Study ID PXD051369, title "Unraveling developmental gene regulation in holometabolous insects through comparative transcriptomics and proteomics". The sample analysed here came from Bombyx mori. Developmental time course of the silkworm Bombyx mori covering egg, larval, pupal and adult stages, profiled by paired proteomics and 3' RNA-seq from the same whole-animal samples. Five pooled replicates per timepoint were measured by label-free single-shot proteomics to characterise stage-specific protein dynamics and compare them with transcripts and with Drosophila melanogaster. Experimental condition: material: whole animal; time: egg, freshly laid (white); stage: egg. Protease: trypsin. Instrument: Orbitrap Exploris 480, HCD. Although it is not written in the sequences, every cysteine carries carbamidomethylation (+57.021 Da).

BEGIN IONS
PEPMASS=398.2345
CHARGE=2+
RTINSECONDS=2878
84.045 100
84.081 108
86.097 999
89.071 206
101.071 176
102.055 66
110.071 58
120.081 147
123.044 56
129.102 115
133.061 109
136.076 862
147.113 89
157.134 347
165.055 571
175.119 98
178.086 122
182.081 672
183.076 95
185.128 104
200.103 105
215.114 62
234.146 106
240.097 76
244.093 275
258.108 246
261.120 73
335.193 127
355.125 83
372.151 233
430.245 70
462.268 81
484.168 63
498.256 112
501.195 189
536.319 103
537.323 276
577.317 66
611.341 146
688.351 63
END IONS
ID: ALLYTSK
Estimated probability: 0.98
Elemental formula: C37H62N8O11
Mass error: +0.8 ppm
Cleavages seen: 5 of 6
Source protein: Nucleoporin Nup133/Nup155-like N-terminal domain-containing protein (A0A8R2R3M0)
Protein's organism: Bombyx mori
Order taken from the database: A1-L2
Explained peaks: 147.113 y1; 234.146 y2; 335.193 y3; 498.256 y4; 611.341 y5; 185.128 b2; 129.102 y1-H2O; 157.134 a2; 84.081 imm K-NH3; 86.097 imm L/I; 136.076 imm Y